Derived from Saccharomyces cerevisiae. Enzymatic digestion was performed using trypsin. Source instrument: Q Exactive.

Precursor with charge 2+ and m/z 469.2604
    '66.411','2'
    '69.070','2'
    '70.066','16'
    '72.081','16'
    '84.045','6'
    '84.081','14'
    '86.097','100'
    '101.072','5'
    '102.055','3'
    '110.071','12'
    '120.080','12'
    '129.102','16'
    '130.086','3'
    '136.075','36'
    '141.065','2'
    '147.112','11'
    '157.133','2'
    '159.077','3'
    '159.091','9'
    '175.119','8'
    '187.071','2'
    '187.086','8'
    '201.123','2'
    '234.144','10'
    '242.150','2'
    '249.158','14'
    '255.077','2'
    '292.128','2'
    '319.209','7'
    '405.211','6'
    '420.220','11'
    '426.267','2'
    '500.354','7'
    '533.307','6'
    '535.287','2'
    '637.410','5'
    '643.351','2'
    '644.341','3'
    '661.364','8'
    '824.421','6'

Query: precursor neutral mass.
By the relation M = (m/z − 1.00728) × 2, M is 936.506 Da.

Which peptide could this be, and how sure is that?
IYQIWSK
Probability: 99%
Other contenders: none in contention

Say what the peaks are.
mz,ion
147.112,y1
234.144,y2
420.220,y3
533.307,y4
661.364,y5
824.421,y6
405.211,b3
129.102,y1-H2O
130.086,y1-NH3
643.351,y5-H2O
644.341,y5-NH3
249.158,a2
242.150,internal QI
292.128,internal YQ
84.045,Imm-Q-NH3
84.081,Imm-K-NH3
86.097,Imm-L/I
101.072,Imm-Q
136.075,Imm-Y
159.091,Imm-W

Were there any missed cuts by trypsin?
No.

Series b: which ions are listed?
b3.

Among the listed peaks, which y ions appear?
y1, y2, y3, y4, y5 and y6.